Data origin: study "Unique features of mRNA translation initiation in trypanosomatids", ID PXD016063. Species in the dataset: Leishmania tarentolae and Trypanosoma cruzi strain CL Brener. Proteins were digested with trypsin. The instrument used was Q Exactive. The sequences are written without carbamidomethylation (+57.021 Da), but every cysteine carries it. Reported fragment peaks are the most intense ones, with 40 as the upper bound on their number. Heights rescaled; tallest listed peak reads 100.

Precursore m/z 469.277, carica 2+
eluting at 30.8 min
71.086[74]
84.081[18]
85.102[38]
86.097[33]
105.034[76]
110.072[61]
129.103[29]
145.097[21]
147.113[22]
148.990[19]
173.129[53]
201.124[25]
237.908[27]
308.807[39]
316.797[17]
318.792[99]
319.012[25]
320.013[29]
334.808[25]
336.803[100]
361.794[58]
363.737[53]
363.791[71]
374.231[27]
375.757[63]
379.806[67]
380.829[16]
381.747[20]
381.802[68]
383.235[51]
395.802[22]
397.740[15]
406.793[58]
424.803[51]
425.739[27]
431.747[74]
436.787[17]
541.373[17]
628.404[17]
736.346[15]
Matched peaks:
84.081,imm K-NH3
86.097,imm L/I
110.072,imm H
129.103,y1-H2O
145.097,a2
147.113,y1
201.124,y2-NH3
374.231,y7-H2O++
383.235,y7++
541.373,y5
628.404,y6
Leading candidate: TAHSPLLAK
Conf.: 0.99
Modified residues: none | Explained intensity: 20% | Bonds covered: 4 of 8 | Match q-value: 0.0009 | Protein: ATP-dependent DEAD/H RNA helicase, putative (Tc00.1047053505171.70, Q4D904) | Species: Trypanosoma cruzi | Order taken from the database: T1-A2, P5-A8